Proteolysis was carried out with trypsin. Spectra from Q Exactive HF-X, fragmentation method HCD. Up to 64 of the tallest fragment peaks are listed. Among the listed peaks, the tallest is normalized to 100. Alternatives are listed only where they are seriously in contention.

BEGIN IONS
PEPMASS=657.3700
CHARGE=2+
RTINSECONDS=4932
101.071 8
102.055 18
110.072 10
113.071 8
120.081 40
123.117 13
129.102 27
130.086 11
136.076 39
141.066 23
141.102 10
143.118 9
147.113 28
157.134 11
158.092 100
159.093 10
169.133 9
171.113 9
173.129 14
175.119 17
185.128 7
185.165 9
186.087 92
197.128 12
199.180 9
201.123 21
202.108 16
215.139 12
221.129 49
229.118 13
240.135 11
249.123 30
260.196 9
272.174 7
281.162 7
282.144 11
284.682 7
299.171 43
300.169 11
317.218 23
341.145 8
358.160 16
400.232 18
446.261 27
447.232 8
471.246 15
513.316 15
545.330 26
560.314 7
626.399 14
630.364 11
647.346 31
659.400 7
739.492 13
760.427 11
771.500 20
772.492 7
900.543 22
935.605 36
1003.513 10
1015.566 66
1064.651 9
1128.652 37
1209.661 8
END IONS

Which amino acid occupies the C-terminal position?
The residue is lysine (K).

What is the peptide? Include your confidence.
NALDELLVEGIK (prob. 99%)

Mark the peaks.
158.092 a2 | 186.087 b2 | 1015.566 y9 | 299.171 b3 | 1128.652 y10 | 147.113 y1 | 129.102 y1-H2O | 446.261 y4 | 545.330 y5 | 317.218 y3 | 900.543 y8 | 201.123 int(LD-CO) | 771.500 y7 | 102.055 immonium E | 358.160 int(LDE) | 471.246 int(LDEL) | 229.118 int(LD) | 157.134 int(AL-CO) | 282.144 b3-NH3 | 130.086 y1-NH3 | 143.118 int(GI-CO) | 260.196 y2 | 171.113 int(GI) | 281.162 b3-H2O | 185.128 int(AL)
Another precursor seems to contribute: TFEPVLLLGPAR, charge 2, m/z 656.89; its peaks: 175.119 y1 | 249.123 b2 | 400.232 y4 | 513.316 y5 | 626.399 y6 | 935.605 y9 | 1064.651 y10